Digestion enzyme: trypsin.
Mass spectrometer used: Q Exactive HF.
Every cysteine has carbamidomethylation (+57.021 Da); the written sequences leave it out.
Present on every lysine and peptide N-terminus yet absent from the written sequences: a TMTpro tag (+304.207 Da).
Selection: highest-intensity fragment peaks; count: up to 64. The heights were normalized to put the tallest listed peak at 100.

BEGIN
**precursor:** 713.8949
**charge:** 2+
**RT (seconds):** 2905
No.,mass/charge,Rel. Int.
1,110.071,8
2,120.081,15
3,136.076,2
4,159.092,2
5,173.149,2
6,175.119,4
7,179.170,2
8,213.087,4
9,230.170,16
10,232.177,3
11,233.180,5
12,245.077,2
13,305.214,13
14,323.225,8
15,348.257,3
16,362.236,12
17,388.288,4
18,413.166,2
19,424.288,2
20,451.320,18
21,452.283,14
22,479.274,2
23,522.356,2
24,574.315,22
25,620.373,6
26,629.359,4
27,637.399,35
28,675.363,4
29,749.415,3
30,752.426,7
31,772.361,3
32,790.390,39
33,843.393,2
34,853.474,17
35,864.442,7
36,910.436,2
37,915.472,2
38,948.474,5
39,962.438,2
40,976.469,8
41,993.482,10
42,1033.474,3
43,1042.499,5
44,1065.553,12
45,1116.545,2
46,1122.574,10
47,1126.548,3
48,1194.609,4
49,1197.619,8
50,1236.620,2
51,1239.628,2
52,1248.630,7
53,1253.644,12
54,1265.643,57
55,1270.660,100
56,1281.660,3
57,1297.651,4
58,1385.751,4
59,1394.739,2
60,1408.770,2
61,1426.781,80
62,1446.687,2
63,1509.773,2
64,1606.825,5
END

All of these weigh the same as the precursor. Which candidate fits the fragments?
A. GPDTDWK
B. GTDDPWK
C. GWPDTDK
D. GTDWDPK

A, sequence GPDTDWK.

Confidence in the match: very high
Labelled peaks:
m/z 451.32: y1
m/z 637.40: y2
m/z 752.43: y3
m/z 853.47: y4
m/z 1065.55: y6
m/z 362.24: b1
m/z 574.32: b3
m/z 675.36: b4
m/z 790.39: b5
m/z 976.47: b6
m/z 620.37: y2-NH3
m/z 948.47: a6
m/z 1426.78: prec
m/z 159.09: imm. W
m/z 305.21: tag ion